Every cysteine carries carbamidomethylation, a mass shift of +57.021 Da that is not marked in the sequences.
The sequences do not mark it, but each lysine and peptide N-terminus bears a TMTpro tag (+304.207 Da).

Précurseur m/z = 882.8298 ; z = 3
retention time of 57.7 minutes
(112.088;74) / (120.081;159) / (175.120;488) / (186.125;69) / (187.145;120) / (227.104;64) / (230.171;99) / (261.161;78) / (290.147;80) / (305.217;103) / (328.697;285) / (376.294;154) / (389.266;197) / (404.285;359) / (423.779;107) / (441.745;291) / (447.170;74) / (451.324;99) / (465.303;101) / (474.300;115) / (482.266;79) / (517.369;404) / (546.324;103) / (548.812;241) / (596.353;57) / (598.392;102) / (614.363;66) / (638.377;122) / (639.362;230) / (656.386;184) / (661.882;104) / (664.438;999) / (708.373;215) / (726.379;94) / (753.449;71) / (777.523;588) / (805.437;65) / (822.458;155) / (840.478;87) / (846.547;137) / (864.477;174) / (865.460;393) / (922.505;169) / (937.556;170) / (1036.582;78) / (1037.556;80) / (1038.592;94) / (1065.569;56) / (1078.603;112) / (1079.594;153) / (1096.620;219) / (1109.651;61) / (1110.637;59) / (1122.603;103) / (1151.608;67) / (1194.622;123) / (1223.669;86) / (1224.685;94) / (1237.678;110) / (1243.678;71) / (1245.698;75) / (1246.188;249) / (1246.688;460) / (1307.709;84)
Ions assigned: 664.438 b3; 777.523 b4; 175.120 y1; 517.369 b2; 865.460 y7-17; 404.285 b1; 441.745 y7(2+); 328.697 y5(2+); 548.812 y9(2+); 639.362 y5-17; 1096.620 y9; 708.373 PEPLRD internal; 656.386 y5; 864.477 y7-18; 937.556 b5; 120.081 imm(F); 376.294 a1; 1079.594 y9-17; 1194.622 y10-17; 638.377 y5-18; 1078.603 y9-18; 305.217 whole tag; 1307.709 y11-17; 290.147 y2; 261.161 LF internal; 112.088 imm(R-17); 447.170 CTAN internal; 227.104 PE internal; 1109.651 b7; 1065.569 y18(2+)
Best hit: VLFICTANVIDTIPEPLRDR, probability 99%
Theoretical neutral mass: 2645.4535 Da
Mass error: +5.3 ppm
Explained intensity: 64%
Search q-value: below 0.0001
Protein: Lon protease homolog, mitochondrial (Lonp1, Q8CGK3)
Location: 622-641
Taxon: Mus musculus
Residues whose order the peaks leave open: T6-A7, N8-D11, T12-I13, P14-E15, P16-R18

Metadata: The sample was sourced from Mus musculus. Sample conditions: material: medial prefrontal cortex. Proteolysis: trypsin. What were the spectra measured on? Orbitrap Fusion Lumos.